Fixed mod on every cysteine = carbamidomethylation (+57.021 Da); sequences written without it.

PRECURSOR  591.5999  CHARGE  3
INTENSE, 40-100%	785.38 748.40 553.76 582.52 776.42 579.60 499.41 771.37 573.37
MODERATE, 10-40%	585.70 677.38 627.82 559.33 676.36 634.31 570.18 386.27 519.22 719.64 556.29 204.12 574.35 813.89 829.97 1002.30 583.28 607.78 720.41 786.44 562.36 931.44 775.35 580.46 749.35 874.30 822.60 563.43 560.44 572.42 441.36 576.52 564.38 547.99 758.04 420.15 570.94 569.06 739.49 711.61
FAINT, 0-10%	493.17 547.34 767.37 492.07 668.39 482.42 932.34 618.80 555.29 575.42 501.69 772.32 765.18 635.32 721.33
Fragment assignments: {"y2 +GK": 204.12, "y4 +SE": 420.15, "y5 +V": 519.22, "y6 +D": 634.31, "y7 +N": 748.40, "b10^2+": 570.18, "b11^2+ +D": 627.82, "b12^2+ +V": 677.38, "b14^2+ +SE": 785.38, "b15^2+ +G": 813.89, "b11-18^2+": 618.80, "b12-18^2+": 668.39, "b14-18^2+ or y14^2+": 776.42, "precursor-18^3+": 585.70, "y6 isotope": 635.32, "y7 isotope": 749.35}
Peptide matches:
- YGSHSEVQHNDVSEGK (secure, 99%)
Modifications: none
Precursor error: +1.0 ppm
Matched intensity: 37%
Measured neutral mass: 1771.778 Da
Termini: one end was not made by the enzyme

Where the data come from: The sample: run type: standard; material: synthetic tryptic peptide pool. The instrument in this experiment was Orbitrap Fusion ETD; ions were fragmented by CID. MS2 resolution: low (0.5 m/z tolerance). Source: synthetic peptides.